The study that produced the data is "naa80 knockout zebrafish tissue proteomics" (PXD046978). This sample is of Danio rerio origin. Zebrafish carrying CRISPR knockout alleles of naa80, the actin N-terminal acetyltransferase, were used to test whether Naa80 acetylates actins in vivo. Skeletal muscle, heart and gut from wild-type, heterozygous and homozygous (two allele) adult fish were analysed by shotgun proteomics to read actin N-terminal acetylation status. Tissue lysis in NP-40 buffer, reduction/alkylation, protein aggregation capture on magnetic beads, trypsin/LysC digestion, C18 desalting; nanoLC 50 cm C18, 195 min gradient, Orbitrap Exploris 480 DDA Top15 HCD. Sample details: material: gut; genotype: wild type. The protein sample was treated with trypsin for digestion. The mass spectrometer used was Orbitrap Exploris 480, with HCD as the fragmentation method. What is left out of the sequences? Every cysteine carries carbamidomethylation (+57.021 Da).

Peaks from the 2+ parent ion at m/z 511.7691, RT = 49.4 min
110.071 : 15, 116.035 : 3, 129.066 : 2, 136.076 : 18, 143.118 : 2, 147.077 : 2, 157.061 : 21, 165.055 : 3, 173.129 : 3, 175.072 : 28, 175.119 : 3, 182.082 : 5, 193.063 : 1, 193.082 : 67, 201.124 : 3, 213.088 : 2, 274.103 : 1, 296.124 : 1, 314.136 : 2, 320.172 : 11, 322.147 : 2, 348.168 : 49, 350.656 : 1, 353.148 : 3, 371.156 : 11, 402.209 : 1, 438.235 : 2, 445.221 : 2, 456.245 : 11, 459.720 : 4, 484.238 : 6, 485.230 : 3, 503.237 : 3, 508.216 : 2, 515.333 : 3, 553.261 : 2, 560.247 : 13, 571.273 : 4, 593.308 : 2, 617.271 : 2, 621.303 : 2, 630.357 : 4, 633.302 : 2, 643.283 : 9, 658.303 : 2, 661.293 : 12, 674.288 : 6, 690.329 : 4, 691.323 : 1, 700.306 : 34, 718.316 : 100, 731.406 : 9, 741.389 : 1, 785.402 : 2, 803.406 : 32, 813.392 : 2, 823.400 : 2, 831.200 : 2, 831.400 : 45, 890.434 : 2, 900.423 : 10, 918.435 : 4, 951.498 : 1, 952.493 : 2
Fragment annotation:
m/z 175.119: y1 +R
m/z 515.333: y4 +NLI
m/z 630.357: y5 +D
m/z 731.406: y6 +T
m/z 951.498: y8 +GY
m/z 129.066: b2 +AG
m/z 456.245: internal DNLI
m/z 136.076: immonium Y
m/z 952.493: y8+i
Matches: {"AGYTDNLIR": 0.75}
Observed mass: 1021.524 Da